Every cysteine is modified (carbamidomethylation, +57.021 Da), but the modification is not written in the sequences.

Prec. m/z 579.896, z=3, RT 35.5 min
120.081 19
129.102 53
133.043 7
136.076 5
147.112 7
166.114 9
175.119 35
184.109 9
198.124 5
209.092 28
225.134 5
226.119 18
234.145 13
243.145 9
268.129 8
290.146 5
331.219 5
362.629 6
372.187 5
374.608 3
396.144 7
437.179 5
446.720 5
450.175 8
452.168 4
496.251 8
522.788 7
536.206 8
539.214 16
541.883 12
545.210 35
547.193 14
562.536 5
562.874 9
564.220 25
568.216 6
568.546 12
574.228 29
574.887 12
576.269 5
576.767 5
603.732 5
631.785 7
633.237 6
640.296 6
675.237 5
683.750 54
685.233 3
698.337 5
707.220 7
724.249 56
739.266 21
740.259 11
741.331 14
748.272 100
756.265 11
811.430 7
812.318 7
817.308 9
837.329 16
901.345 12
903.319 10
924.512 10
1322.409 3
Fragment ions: {"175.119": "y1 +R", "290.146": "y2 +D", "450.175": "y3 +C", "564.220": "y4 +N", "724.249": "y5 +C", "362.629": "y5(2+)", "837.329": "y6 +I", "603.732": "y9(2+) +E(+21.98)AF", "683.750": "y10(2+) +C", "748.272": "y11(2+) +E", "812.318": "y12(2+) +K", "541.883": "y12(3+)", "243.145": "b2 +NK", "372.187": "b3 +E", "901.345": "b7", "547.193": "y4-NH3", "707.220": "y5-NH3", "675.237": "y10-NH3(2+)", "739.266": "y11-H2O(2+)", "225.134": "b2-H2O", "226.119": "b2-NH3", "120.081": "imm(F)", "133.043": "imm(C(cam))"}
Proposed peptide: NKECEAFICNCDR with a sodium ion in place of a proton (+21.982 Da); the site is not settled 0.90
From protein: Phospholipase A2 (PLA2G1B, P04054) | Species: Homo sapiens | Precursor neutral mass: 1736.666 Da

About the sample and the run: The peptides result from digestion with trypsin.